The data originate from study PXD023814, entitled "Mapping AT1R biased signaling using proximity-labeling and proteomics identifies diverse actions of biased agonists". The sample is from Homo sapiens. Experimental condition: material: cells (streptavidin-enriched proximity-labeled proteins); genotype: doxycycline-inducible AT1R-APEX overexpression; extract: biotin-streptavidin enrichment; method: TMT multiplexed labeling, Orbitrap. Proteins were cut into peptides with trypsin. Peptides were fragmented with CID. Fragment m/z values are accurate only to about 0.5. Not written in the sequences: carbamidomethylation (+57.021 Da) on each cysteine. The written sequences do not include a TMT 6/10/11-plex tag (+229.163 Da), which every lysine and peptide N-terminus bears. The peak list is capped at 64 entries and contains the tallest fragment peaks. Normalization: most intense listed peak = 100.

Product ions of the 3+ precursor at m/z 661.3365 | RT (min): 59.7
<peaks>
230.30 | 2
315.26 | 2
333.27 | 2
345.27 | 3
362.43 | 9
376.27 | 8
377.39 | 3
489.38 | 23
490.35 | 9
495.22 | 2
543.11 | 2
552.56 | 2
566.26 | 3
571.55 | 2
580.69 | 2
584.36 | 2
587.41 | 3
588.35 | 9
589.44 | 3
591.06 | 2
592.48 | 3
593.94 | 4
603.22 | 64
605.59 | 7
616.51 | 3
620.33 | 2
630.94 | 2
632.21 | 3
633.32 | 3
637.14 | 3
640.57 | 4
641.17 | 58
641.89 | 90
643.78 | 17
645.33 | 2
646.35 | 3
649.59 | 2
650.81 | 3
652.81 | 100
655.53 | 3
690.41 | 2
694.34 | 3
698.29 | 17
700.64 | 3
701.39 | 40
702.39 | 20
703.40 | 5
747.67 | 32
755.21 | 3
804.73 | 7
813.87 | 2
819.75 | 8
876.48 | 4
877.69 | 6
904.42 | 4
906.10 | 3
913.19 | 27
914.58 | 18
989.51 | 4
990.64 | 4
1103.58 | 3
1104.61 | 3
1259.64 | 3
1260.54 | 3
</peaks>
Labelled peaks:
y1: 376.27
y2: 489.38
y4: 701.39
y8(2+): 616.51
y9(2+): 698.29
y11(2+): 819.75
b1: 345.27
b3: 588.35
b8(2+): 641.17
b10(2+): 747.67
y3-17: 587.41
y1 isotope: 377.39
y2 isotope: 490.35
b3 isotope: 589.44
y4 isotope: 702.39
Putative peptide: DNEYFFVDPDLK and a sodium ion in place of a proton (+21.982 Da), position not fixed by the fragments
ID confidence: tentative, 40%
Measured neutral mass: 1980.988 Da